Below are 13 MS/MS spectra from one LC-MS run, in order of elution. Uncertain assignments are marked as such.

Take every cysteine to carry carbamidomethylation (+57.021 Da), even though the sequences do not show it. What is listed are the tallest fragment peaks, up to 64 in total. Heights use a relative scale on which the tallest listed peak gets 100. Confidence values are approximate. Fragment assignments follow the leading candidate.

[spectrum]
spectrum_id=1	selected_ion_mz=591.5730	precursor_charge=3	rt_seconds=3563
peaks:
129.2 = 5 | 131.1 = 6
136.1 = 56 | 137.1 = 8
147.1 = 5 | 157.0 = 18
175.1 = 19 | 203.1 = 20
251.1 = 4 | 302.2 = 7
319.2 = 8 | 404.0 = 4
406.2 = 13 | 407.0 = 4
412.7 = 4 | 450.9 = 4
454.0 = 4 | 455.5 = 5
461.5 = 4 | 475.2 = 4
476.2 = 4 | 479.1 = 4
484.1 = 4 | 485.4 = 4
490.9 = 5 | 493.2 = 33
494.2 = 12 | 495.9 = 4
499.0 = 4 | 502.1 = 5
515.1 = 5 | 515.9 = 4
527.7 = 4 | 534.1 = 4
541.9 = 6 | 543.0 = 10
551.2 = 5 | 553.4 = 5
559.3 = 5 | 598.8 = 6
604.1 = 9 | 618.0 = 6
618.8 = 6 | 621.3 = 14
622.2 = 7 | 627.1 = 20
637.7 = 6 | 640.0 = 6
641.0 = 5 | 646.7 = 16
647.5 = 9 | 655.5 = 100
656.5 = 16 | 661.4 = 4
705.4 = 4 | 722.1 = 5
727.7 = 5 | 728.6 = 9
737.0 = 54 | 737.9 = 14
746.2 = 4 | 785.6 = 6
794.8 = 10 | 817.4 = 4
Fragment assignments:
175.1 → y(1) +R
319.2 → y(3) +GS
406.2 → y(4) +S
493.2 → y(5) +S
621.3 → y(6) +Q
203.1 → b(2) +SD
475.2 → y(5)-H2O
627.1 → y(12)-H3PO4++
655.5 → y(13)-H3PO4++
737.0 → y(14)-H3PO4++
794.8 → y(15)-H3PO4++
705.4 → b(7)-H3PO4
527.7 → b(10)-H3PO4++
136.1 → imm. Y
407.0 → y(4) M+1
494.2 → y(5) M+1
622.2 → y(6) M+1
What it could be:
1. SDYGGS(+79.97)RDSFQSSGSR (75%)
2. SDYGGSRDS(+79.97)FQSSGSR (25%)
Same sequence; the site is what is uncertain.
Measured neutral mass: 1771.697 Da

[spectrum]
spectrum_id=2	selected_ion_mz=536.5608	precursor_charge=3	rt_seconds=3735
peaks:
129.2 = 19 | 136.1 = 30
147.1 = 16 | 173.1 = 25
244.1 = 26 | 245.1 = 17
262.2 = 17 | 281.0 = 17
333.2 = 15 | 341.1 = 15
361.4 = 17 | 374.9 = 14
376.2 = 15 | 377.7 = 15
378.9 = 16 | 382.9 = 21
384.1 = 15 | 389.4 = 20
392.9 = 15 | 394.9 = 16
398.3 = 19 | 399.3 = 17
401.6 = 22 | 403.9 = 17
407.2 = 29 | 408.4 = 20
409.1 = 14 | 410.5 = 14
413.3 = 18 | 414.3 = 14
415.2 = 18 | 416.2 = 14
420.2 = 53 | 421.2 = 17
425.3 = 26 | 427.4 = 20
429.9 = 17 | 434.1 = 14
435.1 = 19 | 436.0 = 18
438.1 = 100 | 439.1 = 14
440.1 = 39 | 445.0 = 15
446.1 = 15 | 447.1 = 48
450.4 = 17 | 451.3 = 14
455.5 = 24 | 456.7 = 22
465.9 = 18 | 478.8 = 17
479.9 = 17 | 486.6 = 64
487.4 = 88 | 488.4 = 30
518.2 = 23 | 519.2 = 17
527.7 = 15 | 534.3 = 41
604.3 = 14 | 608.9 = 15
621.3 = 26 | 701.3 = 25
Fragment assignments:
333.2 → y(3) +ASR
420.2 → y(4) +S
534.3 → y(5) +N
621.3 → y(6) +S
486.6 → y(9)++ +YST
701.3 → b(6)-H3PO4
394.9 → b(7)-H3PO4++
262.2 → y(2) or b(4)++
136.1 → imm. Y
421.2 → y(4) M+1
What it could be:
1. SMS(+79.97)HIYSTSNSASR (30%)
2. SMSHIYS(+79.97)TSNSASR (30%)
3. S(+79.97)MSHIYSTSNSASR (20%)
4. SMSHIYST(+79.97)SNSASR (15%)
Same sequence; the site is what is uncertain.
Measured neutral mass: 1606.661 Da

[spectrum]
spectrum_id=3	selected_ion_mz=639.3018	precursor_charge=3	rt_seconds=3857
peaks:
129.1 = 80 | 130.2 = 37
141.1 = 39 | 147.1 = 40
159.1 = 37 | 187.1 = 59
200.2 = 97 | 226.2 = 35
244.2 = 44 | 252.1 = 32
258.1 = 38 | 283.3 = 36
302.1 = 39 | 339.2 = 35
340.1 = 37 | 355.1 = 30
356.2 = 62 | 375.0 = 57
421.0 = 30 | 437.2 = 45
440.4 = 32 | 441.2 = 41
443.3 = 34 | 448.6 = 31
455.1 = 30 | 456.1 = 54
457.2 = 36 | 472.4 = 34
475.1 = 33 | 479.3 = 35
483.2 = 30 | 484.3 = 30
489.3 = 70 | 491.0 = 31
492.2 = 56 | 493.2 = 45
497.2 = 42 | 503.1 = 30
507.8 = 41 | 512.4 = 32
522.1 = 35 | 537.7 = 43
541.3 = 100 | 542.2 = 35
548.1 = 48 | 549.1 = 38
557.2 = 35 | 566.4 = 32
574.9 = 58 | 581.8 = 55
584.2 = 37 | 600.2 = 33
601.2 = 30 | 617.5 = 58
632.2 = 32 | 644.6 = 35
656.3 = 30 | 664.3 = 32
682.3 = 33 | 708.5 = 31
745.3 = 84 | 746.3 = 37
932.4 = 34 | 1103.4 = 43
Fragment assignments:
147.1 → y(1) +K
375.0 → y(3) +NN
489.3 → y(4) +N
745.3 → y(7) +GAQ
1103.4 → y(11)
356.2 → b(3) +NLQ
484.3 → b(10)-H2O++
200.2 → a(2)
746.3 → y(7) M+1
What it could be:
1. NLQEGTGLGDGEGAQNNNK (90%)
Elemental formula: C75H122N26O33; Calculated mass: 1914.8668 Da; Bonds covered: 6 of 18; Measured neutral mass: 1914.884 Da

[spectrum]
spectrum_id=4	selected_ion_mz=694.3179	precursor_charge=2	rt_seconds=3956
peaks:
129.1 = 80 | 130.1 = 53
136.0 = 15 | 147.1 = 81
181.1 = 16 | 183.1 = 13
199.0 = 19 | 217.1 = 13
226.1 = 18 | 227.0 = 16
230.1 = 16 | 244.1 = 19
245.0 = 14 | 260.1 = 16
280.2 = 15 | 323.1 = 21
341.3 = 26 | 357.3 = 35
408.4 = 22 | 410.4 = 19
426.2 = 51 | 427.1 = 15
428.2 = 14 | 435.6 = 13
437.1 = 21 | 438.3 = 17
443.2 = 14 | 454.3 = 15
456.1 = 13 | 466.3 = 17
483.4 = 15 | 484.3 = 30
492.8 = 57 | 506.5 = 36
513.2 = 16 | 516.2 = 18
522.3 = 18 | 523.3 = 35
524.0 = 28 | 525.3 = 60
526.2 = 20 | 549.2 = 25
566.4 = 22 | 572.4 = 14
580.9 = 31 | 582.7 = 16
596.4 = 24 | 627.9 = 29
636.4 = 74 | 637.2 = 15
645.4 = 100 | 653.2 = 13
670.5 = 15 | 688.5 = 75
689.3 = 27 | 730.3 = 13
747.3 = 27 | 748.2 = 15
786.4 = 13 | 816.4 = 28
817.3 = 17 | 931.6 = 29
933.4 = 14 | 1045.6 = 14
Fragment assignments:
147.1 → y(1) +K
260.1 → y(2) +I
357.3 → y(3) +P
786.4 → y(6) +YVS(+79.97)
129.1 → y(1)-H2O
426.2 → y(4)-H3PO4
525.3 → y(5)-H3PO4
688.5 → y(6)-H3PO4
816.4 → y(7)-H3PO4
931.6 → y(8)-H3PO4
1045.6 → y(9)-H3PO4
523.3 → y(9)-H3PO4++
580.9 → y(10)-H3PO4++
456.1 → b(4)-H2O
747.3 → b(6)-H2O
933.4 → b(8)-H3PO4
217.1 → a(2)
572.4 → y(9)++ or b(10)-H3PO4++
645.4 → p-H3PO4++
136.0 → imm. Y
427.1 → y(4)-H3PO4 M+1
526.2 → y(5)-H3PO4 M+1
689.3 → y(6)-H3PO4 M+1
748.2 → b(6)-H2O M+1
817.3 → y(7)-H3PO4 M+1
What it could be:
1. EDNDKYVS(+79.97)PIK (99%)
Elemental formula: C57H91N14O24P; Calculated mass: 1386.6068 Da; Bonds covered: 4 of 10; Measured neutral mass: 1386.621 Da

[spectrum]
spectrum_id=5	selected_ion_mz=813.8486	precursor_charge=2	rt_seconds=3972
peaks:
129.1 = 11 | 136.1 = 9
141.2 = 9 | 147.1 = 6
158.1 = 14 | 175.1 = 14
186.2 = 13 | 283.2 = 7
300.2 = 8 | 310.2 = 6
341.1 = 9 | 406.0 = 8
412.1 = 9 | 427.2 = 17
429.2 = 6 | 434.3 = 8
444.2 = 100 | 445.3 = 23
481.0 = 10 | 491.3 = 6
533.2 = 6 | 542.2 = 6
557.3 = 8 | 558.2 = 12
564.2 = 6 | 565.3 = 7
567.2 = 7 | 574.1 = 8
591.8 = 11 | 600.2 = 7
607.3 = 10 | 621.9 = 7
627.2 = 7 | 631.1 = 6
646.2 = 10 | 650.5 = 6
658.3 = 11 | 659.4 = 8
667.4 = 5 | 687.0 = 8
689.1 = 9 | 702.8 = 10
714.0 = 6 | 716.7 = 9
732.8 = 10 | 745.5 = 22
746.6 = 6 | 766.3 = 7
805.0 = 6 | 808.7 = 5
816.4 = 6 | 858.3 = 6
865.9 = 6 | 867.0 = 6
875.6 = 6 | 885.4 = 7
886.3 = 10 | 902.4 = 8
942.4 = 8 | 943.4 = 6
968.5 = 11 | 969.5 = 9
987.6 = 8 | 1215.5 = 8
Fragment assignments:
175.1 → y(1) +R
444.2 → y(4) +PGD
557.3 → y(5) +L
658.3 → y(6) +T
745.5 → y(7) +S
816.4 → y(8) +A
186.2 → b(3) +GGA
429.2 → b(5) +EN
427.2 → y(4)-NH3
885.4 → y(9)-H3PO4
412.1 → b(5)-NH3
627.2 → b(7)-NH3
158.1 → a(3) or y(1)-NH3
805.0 → p-H2O++
445.3 → y(4) M+1
746.6 → y(7) M+1
What it could be:
1. GGAENNTS(+79.97)ASTLPGDR (90%)
2. GGAENNT(+79.97)SASTLPGDR (10%)
Same sequence; the site is what is uncertain.
Elemental formula: C60H100N21O30P; Calculated mass: 1625.6683 Da; Bonds covered: 8 of 15; Measured neutral mass: 1625.683 Da

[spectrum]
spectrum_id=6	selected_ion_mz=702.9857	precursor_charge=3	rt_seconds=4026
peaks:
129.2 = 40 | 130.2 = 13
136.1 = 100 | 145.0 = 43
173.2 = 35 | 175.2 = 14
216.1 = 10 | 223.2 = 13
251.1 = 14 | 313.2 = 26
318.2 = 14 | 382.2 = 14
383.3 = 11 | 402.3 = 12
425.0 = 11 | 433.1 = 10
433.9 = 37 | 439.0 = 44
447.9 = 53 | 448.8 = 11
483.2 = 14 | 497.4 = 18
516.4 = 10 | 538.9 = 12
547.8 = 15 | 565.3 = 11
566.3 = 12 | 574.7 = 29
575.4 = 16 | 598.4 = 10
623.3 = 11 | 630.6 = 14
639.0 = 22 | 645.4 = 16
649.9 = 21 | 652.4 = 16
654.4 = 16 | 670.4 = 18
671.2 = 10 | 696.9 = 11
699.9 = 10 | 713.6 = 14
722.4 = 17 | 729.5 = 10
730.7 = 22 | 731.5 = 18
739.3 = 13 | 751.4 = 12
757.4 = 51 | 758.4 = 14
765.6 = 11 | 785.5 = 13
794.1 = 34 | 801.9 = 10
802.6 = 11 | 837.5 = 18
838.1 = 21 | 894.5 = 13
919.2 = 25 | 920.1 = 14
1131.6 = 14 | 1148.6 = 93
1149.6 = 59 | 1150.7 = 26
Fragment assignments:
175.2 → y(1) +R
402.3 → y(3) +LN
565.3 → y(4) +Y
652.4 → y(5) +S
1148.6 → y(10)
574.7 → y(10)++
639.0 → y(11)++ +K
173.2 → b(2) +TA
765.6 → y(14)-H3PO4++
794.1 → y(15)-H3PO4++
837.5 → y(16)-H3PO4++
919.2 → y(17)-H3PO4++
318.2 → b(3)-H2O
145.0 → a(2)
670.4 → p-H3PO4+++
136.1 → imm. Y
1149.6 → y(10) M+1
What it could be:
1. TAYSGS(+79.97)PSKPGNNNSYLNR (80%)
2. TAYS(+79.97)GSPSKPGNNNSYLNR (10%)
3. TAYSGSPS(+79.97)KPGNNNSYLNR (10%)
Same sequence; the site is what is uncertain.
Measured neutral mass: 2105.935 Da

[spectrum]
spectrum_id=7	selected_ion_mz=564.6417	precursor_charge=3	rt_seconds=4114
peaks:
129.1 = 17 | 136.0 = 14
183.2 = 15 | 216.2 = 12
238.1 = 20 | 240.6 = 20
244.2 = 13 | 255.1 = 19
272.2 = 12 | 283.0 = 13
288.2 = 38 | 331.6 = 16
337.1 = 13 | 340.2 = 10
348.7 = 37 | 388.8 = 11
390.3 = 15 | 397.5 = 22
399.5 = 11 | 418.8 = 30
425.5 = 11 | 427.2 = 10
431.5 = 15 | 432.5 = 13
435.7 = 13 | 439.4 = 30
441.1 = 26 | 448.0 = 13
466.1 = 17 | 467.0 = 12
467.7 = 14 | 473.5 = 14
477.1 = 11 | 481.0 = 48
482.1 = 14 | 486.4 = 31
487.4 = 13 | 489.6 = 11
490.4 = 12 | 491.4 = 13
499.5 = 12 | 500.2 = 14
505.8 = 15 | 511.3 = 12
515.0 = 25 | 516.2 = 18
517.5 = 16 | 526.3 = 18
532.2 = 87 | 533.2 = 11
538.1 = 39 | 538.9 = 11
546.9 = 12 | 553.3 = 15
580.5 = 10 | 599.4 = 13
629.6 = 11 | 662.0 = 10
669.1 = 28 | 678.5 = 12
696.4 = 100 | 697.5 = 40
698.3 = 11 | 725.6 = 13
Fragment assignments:
272.2 → y(2) +PR
486.4 → y(4) +LT
599.4 → y(5) +L
696.4 → y(6) +P
439.4 → y(7)++ +T(+79.97)
546.9 → y(9)++ +NT
662.0 → b(12)-H3PO4++
129.1 → a(1)
532.2 → p-H3PO4+++
487.4 → y(4) M+1
697.5 → y(6) M+1
What it could be:
1. RRSVTNTT(+79.97)PLLTPR (70%)
2. RRSVTNT(+79.97)TPLLTPR (10%)
3. RRS(+79.97)VTNTTPLLTPR (10%)
4. RRSVT(+79.97)NTTPLLTPR (10%)
Same sequence; the site is what is uncertain.
Measured neutral mass: 1690.903 Da

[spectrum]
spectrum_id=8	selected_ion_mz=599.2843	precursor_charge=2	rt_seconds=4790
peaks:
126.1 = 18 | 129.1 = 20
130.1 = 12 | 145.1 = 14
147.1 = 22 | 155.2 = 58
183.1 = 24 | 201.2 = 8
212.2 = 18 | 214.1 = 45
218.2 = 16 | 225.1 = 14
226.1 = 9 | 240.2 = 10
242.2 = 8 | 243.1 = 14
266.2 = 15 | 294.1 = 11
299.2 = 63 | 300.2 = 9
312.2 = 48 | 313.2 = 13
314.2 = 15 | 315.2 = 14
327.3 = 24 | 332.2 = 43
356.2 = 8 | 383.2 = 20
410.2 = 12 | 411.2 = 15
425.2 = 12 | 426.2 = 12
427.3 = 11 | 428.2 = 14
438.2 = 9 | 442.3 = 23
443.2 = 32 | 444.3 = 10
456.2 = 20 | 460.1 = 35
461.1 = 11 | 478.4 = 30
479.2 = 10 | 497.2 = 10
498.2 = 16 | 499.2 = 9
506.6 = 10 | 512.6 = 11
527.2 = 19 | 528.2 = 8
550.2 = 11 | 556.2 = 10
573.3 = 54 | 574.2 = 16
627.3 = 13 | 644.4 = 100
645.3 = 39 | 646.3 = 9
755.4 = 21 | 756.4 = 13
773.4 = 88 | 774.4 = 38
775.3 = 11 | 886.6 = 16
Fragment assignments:
147.1 → y(1) +K
218.2 → y(2) +A
332.2 → y(3) +N
460.1 → y(4) +Q
573.3 → y(5) +L
644.4 → y(6) +A
773.4 → y(7) +E
886.6 → y(8) +L
145.1 → b(2) +SG
312.2 → b(3) +S(+79.97)
425.2 → b(4) +L
129.1 → y(1)-H2O
755.4 → y(7)-H2O
214.1 → b(3)-H3PO4
456.2 → b(5)-H3PO4
527.2 → b(6)-H3PO4
550.2 → p-H3PO4++
461.1 → y(4) M+1
528.2 → b(6)-H3PO4 M+1
574.2 → y(5) M+1
645.3 → y(6) M+1
774.4 → y(7) M+1
What it could be:
1. SGS(+79.97)LEALQNAK (90%)
2. S(+79.97)GSLEALQNAK (10%)
Same sequence; the site is what is uncertain.
Elemental formula: C46H81N14O21P; Calculated mass: 1196.5438 Da; Bonds covered: 9 of 10; Measured neutral mass: 1196.554 Da

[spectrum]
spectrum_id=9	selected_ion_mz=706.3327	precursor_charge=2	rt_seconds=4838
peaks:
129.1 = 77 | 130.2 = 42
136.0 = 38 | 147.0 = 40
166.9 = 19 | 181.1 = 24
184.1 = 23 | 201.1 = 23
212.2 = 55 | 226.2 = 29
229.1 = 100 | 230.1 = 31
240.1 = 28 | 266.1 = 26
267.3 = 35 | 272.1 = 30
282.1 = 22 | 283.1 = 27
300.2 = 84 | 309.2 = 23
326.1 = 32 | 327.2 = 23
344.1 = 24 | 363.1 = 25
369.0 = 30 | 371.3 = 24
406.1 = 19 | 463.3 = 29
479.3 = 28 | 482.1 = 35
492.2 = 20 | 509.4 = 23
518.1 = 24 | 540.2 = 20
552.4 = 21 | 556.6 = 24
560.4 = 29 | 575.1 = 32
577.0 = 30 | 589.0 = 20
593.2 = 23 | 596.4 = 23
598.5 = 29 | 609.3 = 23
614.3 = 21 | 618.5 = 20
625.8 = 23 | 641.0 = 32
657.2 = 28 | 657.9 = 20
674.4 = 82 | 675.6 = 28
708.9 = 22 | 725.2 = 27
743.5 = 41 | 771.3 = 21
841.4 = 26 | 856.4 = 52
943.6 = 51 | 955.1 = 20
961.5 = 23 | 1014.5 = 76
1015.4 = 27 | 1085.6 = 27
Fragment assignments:
147.0 → y(1) +K
363.1 → y(3) +SE
674.4 → y(6) +PTL
841.4 → y(7) +S(+79.97)
229.1 → b(2) +NN
300.2 → b(3) +A
371.3 → b(4) +A
129.1 → y(1)-H2O
743.5 → y(7)-H3PO4
856.4 → y(8)-H3PO4
943.6 → y(9)-H3PO4
1014.5 → y(10)-H3PO4
1085.6 → y(11)-H3PO4
282.1 → b(3)-H2O
283.1 → b(3)-NH3
201.1 → a(2)
272.1 → a(3)
1015.4 → y(10)-H3PO4 M+1
What it could be:
1. NNAASIS(+79.97)PTLSEK (98%)
Elemental formula: C55H95N16O25P; Calculated mass: 1410.6392 Da; Bonds covered: 7 of 12; Measured neutral mass: 1410.651 Da

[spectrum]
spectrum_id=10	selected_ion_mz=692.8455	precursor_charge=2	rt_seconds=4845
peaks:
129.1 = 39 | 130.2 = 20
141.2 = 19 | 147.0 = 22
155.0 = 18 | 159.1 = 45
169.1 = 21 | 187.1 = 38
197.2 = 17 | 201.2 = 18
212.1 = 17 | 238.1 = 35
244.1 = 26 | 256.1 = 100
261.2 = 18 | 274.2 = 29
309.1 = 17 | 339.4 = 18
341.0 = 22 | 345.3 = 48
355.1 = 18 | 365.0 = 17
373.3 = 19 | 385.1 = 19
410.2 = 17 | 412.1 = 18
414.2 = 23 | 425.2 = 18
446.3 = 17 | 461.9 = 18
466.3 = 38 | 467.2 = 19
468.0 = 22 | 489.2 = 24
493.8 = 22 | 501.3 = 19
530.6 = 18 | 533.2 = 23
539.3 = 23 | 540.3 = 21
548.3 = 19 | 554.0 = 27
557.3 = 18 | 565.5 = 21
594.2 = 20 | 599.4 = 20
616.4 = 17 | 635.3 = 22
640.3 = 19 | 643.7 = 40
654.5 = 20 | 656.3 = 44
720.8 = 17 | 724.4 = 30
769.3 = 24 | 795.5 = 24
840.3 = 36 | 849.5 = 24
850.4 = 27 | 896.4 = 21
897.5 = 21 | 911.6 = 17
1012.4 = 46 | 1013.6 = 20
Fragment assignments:
147.0 → y(1) +K
345.3 → y(3) +PT
599.4 → y(5) +S(+79.97)S
656.3 → y(6) +G
769.3 → y(7) +I
385.1 → y(7)++
840.3 → y(8) +A
911.6 → y(9) +A
1012.4 → y(10) +T
187.1 → b(2) +VS
274.2 → b(3) +S
373.3 → b(4) +V
616.4 → b(7) +TAA
129.1 → y(1)-H2O
414.2 → y(4)-H2O
501.3 → y(5)-H3PO4
169.1 → b(2)-H2O
256.1 → b(3)-H2O
355.1 → b(4)-H2O
159.1 → a(2)
446.3 → a(5)
643.7 → p-H3PO4++
What it could be:
1. VSSVTAAIGS(+79.97)SPTK (60%)
2. VSSVTAAIGSS(+79.97)PTK (40%)
Same sequence; the site is what is uncertain.
Measured neutral mass: 1383.676 Da

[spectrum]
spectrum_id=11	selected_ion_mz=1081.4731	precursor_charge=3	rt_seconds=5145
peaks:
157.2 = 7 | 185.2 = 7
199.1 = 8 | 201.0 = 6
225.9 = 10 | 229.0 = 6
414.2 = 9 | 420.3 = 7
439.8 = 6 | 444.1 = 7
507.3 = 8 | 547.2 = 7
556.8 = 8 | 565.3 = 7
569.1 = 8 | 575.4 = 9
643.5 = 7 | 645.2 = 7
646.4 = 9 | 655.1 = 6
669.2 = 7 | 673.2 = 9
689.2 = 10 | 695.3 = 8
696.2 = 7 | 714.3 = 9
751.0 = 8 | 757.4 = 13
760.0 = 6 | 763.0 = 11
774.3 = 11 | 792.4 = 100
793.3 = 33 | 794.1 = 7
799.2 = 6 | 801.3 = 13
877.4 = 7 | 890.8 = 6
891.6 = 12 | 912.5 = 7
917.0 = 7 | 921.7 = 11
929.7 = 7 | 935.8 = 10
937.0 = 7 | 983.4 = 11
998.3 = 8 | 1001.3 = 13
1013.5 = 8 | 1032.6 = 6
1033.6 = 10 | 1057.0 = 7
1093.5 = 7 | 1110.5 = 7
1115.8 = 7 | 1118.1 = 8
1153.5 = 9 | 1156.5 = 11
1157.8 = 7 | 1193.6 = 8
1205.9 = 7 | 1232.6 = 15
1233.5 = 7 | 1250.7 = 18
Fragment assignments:
420.3 → y(4)
507.3 → y(5) +S
695.3 → y(7) +TS
792.4 → y(8) +P
891.6 → y(9) +V
1193.6 → y(12) +TNS
1250.7 → y(13) +G
799.2 → y(16)++ +TNM
673.2 → b(6)
760.0 → b(14)++
157.2 → y(1)-H2O
774.3 → y(8)-H2O
1232.6 → y(13)-H2O
575.4 → b(6)-H3PO4
646.4 → b(13)-H3PO4++
793.3 → y(8) M+1
What it could be:
1. TGS(+79.97)PHLPQGTM(+15.99)DAEQTNMGTNSVPTSSASSR (70%)
2. T(+79.97)GSPHLPQGTM(+15.99)DAEQTNMGTNSVPTSSASSR (15%)
Same sequence; the site is what is uncertain.
Measured neutral mass: 3241.397 Da

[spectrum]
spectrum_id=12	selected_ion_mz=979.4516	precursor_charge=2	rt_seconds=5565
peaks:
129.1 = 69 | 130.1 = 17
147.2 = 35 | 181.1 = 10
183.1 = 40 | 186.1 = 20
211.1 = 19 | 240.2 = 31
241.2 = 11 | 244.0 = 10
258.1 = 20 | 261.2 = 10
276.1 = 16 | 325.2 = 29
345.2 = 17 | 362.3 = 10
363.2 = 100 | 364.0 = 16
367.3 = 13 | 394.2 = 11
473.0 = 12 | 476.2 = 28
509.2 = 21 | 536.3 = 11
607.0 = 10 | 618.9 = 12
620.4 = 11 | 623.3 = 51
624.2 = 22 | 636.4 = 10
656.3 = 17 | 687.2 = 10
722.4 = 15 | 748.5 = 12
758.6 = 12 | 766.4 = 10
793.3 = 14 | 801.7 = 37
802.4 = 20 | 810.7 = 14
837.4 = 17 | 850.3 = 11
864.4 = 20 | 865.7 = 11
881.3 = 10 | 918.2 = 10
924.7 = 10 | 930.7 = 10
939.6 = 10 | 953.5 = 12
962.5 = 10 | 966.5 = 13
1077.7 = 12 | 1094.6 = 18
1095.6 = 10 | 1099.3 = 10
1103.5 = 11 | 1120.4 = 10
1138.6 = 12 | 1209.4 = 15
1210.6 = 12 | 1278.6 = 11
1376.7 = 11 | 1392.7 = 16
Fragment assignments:
147.2 → y(1) +K
276.1 → y(2) +E
363.2 → y(3) +S
476.2 → y(4) +I
623.3 → y(5) +F
722.4 → y(6) +V
837.4 → y(7) +D
966.5 → y(8) +E
1094.6 → y(9) +Q
1209.4 → y(10) +D
258.1 → b(2) +EK
864.4 → b(7)
618.9 → b(10)++ +QED
129.1 → y(1)-H2O
345.2 → y(3)-H2O
1278.6 → y(11)-H3PO4
1392.7 → y(12)-H3PO4
240.2 → b(2)-H2O
766.4 → b(7)-H3PO4
1103.5 → b(9)-H2O
1138.6 → b(10)-H3PO4
802.4 → y(13)++ or y(14)-H3PO4++
930.7 → p-H3PO4++
364.0 → y(3) M+1
624.2 → y(5) M+1
1095.6 → y(9) M+1
What it could be:
1. EKPLNS(+79.97)DQEDVFISEK (98%)
Elemental formula: C81H129N20O34P; Calculated mass: 1956.8718 Da; Bonds covered: 11 of 15; Measured neutral mass: 1956.889 Da

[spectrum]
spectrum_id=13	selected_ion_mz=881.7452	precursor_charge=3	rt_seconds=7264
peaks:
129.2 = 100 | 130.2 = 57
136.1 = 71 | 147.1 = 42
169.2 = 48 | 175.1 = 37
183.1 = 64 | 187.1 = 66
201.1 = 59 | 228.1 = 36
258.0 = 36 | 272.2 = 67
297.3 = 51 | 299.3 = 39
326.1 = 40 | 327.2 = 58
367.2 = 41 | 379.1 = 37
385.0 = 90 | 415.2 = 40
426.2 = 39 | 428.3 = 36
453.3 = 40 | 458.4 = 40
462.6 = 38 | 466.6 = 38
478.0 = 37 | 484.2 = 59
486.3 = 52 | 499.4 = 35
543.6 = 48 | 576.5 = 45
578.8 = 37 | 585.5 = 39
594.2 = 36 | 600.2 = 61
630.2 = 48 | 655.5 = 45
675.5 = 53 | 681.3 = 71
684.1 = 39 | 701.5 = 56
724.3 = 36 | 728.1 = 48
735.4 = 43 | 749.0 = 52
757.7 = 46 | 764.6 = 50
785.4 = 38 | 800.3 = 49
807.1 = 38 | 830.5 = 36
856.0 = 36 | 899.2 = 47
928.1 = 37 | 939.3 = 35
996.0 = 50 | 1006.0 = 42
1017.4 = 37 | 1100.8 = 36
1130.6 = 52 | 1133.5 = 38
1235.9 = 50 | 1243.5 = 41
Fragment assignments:
175.1 → y(1) +R
272.2 → y(2) +P
385.0 → y(3) +I
499.4 → y(4) +N
1017.4 → y(8)
1130.6 → y(9) +I
996.0 → y(17)++
136.1 → b(2)++ +RN
486.3 → b(4) +SQ
327.2 → b(5)++ +S(+79.97)
724.3 → b(6) +A
484.2 → b(8)++ +NE
757.7 → b(13)++
129.2 → a(1)
What it could be:
1. RNSQS(+79.97)ANEM(+15.99)LASQIQDFQNIPR (65%)
2. RNS(+79.97)QSANEM(+15.99)LASQIQDFQNIPR (30%)
Same sequence; the site is what is uncertain.
Measured neutral mass: 2642.214 Da

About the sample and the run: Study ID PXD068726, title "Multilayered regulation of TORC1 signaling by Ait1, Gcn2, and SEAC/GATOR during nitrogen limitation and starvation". Species of origin: Saccharomyces cerevisiae. Proteins were digested with trypsin. The spectra were recorded on Orbitrap Fusion Lumos. Fragments were measured at unit resolution, so match them within 0.5 m/z.